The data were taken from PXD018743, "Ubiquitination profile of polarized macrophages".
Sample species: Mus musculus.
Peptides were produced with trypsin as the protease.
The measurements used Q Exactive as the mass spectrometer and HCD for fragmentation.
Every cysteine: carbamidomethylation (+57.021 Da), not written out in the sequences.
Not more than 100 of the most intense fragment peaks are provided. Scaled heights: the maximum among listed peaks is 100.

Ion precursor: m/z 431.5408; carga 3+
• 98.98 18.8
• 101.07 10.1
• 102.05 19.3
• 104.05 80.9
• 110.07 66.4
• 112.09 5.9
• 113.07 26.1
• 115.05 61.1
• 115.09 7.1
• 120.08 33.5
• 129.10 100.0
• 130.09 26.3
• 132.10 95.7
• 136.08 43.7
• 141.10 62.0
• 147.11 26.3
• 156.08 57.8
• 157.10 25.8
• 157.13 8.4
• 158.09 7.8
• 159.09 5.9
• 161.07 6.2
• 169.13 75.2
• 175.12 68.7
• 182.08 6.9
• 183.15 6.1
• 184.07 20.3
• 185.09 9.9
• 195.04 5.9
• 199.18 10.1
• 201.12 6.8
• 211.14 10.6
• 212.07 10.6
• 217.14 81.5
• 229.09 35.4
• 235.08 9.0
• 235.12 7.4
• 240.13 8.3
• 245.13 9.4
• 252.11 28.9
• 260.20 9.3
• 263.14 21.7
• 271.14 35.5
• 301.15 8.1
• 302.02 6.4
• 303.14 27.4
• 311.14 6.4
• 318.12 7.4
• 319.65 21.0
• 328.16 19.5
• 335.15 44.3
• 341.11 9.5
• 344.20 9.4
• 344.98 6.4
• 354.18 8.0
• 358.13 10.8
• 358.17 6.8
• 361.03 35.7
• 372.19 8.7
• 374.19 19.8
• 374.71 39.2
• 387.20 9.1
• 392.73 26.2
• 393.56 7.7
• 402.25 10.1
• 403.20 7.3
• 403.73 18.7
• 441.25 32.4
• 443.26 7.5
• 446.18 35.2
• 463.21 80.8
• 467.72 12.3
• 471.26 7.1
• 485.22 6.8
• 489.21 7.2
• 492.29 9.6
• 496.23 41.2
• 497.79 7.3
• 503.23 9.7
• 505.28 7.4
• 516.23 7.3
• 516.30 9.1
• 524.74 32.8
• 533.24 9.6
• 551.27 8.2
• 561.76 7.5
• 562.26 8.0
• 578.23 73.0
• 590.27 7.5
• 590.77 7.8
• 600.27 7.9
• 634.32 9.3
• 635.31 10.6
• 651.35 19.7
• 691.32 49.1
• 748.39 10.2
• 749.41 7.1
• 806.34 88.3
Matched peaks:
175.12  y(1) +R
335.15  y(2) +C
463.21  y(3) +Q
578.23  y(4) +D
691.32  y(5) +L
806.34  y(6) +D
524.74  y(7)++ +K(+114.04)
590.27  y(8)++ +M
245.13  b(2) +IM
158.09  y(1)-NH3
318.12  y(2)-NH3
446.18  y(3)-NH3
516.23  y(7)-NH3++
217.14  a(2)
489.21  int MK(+114.04)D
101.07  imm(Q)
104.05  imm(M)
112.09  imm(R-NH3)
590.77  y(8)++ 13C
Proposed peptides:
1. IMK(+114.04)DLDQCR | 99%
Molecular formula: C51H89N17O18S2
Mass error: -0.6 ppm
Intensity explained: 31%
Source protein: Protein S100-A10 (S100a10, P08207)
Protein positions: 55-63
Organism: Mus musculus
Precursor neutral mass: 1291.601 Da